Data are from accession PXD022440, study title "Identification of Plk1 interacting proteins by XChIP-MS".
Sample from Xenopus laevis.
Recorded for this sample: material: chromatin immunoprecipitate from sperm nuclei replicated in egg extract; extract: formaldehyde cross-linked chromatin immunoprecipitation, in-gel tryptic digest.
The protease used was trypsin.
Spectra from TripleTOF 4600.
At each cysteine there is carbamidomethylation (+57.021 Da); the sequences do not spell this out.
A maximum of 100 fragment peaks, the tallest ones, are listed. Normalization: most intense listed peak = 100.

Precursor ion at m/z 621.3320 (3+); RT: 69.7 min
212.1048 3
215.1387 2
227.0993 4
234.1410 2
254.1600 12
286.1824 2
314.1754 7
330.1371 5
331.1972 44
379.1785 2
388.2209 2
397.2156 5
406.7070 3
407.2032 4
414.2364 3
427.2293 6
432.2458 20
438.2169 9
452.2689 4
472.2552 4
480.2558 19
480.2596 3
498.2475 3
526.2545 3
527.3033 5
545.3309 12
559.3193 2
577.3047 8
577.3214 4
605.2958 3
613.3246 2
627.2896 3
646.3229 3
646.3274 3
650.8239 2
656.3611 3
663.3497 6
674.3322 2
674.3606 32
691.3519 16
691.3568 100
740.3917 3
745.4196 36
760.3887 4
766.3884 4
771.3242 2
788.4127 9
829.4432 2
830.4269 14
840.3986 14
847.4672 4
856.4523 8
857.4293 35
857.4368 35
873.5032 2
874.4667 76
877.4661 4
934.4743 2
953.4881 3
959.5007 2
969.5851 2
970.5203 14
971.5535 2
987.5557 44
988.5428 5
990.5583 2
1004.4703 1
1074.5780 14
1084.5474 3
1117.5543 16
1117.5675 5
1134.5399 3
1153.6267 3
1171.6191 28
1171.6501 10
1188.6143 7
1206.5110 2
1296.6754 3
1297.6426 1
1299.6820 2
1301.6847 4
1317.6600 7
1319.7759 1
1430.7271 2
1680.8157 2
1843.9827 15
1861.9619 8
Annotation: 234.14 -> y2; 331.20 -> y3; 432.25 -> y4; 545.33 -> y5; 674.36 -> y6; 745.42 -> y7; 874.47 -> y8; 1074.58 -> y10; 1171.62 -> y11; 254.16 -> b2; 480.26 -> b4; 577.30 -> b5; 691.35 -> b6; 788.41 -> b7; 438.22 -> b8²⁺; 1117.57 -> b10; 1188.61 -> b11; 1317.66 -> b12; 1430.73 -> b13; 766.39 -> b14²⁺; 314.18 -> y3-NH3; 414.24 -> y4-H2O; 656.36 -> y6-H2O; 856.45 -> y8-H2O; 1153.63 -> y11-H2O; 674.33 -> b6-NH3; 857.43 -> b8-H2O; 970.52 -> b9-H2O; 650.82 -> b12-NH3²⁺; 1861.96 -> parent; 212.10 -> int(PN); 215.14 -> int(LT)
Putative peptide: PRPEPNPSIEAELTPSK - 0.99
Modified residues: none; Formula: C81H132N22O28; Calculated mass: 1860.9581 Da; Precursor mass error: +8.6 ppm; Backbone bonds with an ion: 13 of 16; Protein: NADH dehydrogenase [ubiquinone] 1 alpha subcomplex subunit 8 (ndufa8.L, Q3B8C6); Protein positions: 146-162; Organism: Xenopus laevis; Neutral mass: 1860.974 Da